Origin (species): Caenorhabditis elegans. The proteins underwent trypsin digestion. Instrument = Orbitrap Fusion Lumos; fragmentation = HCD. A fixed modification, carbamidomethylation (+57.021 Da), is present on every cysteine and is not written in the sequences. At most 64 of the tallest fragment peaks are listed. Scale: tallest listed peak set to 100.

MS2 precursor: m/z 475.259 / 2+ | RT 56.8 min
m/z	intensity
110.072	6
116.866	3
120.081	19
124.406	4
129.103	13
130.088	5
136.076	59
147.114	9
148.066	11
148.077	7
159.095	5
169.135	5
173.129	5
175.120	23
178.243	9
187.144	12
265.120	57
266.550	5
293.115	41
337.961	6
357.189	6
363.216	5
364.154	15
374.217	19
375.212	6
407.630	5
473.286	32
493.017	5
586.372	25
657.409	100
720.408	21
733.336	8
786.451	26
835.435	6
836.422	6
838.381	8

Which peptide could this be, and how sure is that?
YEALVAQR, probability 99%

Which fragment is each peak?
[(136.076, "immonium Y"), (175.120, "y1"), (265.120, "a2"), (293.115, "b2"), (357.189, "y3-NH3"), (364.154, "b3"), (374.217, "y3"), (473.286, "y4"), (586.372, "y5"), (657.409, "y6"), (786.451, "y7")]

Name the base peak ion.
The peak at m/z 657.409 is assigned to y6, which represents the last 6 residues (ALVAQR), charge 1+.

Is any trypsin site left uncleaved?
No missed cleavages.

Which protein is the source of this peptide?
Cohesin subunit scc-3 (scc-3, Q19555), residues 291 to 298.

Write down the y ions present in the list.
y1, y3, y4, y5, y6 and y7.